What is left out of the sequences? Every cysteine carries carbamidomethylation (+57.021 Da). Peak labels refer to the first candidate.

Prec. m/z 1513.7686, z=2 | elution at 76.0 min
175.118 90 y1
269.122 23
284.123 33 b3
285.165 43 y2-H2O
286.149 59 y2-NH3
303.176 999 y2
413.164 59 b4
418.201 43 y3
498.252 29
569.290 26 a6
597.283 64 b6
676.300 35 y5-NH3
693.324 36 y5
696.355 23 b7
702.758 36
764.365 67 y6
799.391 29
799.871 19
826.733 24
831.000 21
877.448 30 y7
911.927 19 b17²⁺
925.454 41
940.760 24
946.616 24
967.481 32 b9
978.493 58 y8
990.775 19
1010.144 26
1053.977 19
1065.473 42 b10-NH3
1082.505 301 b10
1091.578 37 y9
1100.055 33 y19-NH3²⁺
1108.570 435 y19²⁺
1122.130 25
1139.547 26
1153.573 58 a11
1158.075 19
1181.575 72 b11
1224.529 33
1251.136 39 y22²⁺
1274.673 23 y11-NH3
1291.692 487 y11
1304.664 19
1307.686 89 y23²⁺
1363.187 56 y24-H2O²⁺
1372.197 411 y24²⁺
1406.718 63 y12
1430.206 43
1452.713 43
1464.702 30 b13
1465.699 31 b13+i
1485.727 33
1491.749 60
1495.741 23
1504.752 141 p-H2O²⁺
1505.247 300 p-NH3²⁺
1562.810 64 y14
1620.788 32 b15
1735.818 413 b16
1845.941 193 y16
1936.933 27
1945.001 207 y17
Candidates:
1) PADEIAVDRDVPWGVDSLITLAFQDQR | confident, 99%
Modified residues: none; Calculated mass: 3025.5145 Da; Precursor error: +2.7 ppm; Explained intensity: 88%; Protein: Fascin (FSCN1, Q16658); Species: Homo sapiens; Measured neutral mass: 3025.523 Da; Order not fixed by the main ion series: P1-D3, P12-W13, G14-V15, F23-Q24

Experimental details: Sampled organism(s): Homo sapiens. Recorded for this sample: clinical group: histologically normal; time: fetal; material: heart; extract: basic reversed-phase peptide fractionation; method: basic reversed-phase fractionation, LTQ Orbitrap Elite; fraction: 18. Enzymatic digestion was performed using trypsin. Acquired with HCD fragmentation.